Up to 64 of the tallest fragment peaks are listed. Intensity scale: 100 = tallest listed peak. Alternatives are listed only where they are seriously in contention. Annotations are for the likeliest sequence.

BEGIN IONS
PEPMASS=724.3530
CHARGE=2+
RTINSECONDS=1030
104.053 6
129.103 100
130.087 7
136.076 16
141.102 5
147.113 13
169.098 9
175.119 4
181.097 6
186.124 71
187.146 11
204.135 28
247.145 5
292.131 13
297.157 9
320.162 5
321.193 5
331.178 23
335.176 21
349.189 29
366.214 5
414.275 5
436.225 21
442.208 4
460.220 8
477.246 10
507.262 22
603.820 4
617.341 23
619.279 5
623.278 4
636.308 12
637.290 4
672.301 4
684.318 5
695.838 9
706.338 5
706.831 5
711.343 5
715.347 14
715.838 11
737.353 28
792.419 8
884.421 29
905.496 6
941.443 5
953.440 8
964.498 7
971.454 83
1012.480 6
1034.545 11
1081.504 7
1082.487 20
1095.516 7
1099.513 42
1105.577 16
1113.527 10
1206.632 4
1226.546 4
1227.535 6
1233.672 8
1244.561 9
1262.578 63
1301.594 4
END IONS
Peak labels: y1 = 147.113; y2 = 204.135; y3 = 335.176; y4 = 436.225; y5 = 507.262; y6 = 636.308; y7 = 737.353; y8 = 884.421; y9 = 971.454; y10 = 1099.513; y11 = 1262.578; y12++ = 695.838; b2 = 186.124; b3 = 349.189; b4 = 477.246; b6 = 711.343; b8 = 941.443; b9 = 1012.480; b10 = 1113.527; b11 = 1244.561; b12 = 1301.594; y1-H2O = 129.103; y1-NH3 = 130.087; y6-NH3 = 619.279; y9-H2O = 953.440; y10-H2O = 1081.504; y10-NH3 = 1082.487; y11-NH3++ = 623.278; b2-NH3 = 169.098; b3-H2O = 331.178; b4-NH3 = 460.220; b10-H2O = 1095.516; b11-H2O = 1226.546; b11-NH3 = 1227.535; a3 = 321.193; precursor-H2O++ = 715.347; precursor-NH3++ = 715.838; internal YQ = 292.131; imm(M) = 104.053; imm(Y) = 136.076
Potential peptides:
1) GKYQSFTEATMGK | 99%
PTMs: none; Calculated mass: 1446.6813 Da; Cleavages seen: 12 of 12; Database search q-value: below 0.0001; Organism: Nitratidesulfovibrio vulgaris; Precursor neutral mass: 1446.691 Da; Order not shown by the fragments: none
Probably co-isolated: TIKAELSESTLQK, 2+, precursor 724.41. Ions: b4 = 414.275; y8 = 905.496; y9 = 1034.545; y10 = 1105.577; y11 = 1233.672

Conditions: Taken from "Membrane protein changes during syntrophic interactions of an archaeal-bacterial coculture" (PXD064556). Species in the dataset: Nitratidesulfovibrio vulgaris str. Hildenborough and Methanococcus maripaludis S2. Sample details: material: whole cells; medium: CCMA medium, anaerobic, 37 °C; time: stationary phase. Protein digestion was performed with trypsin. Acquisition: HCD on Orbitrap Exploris 480.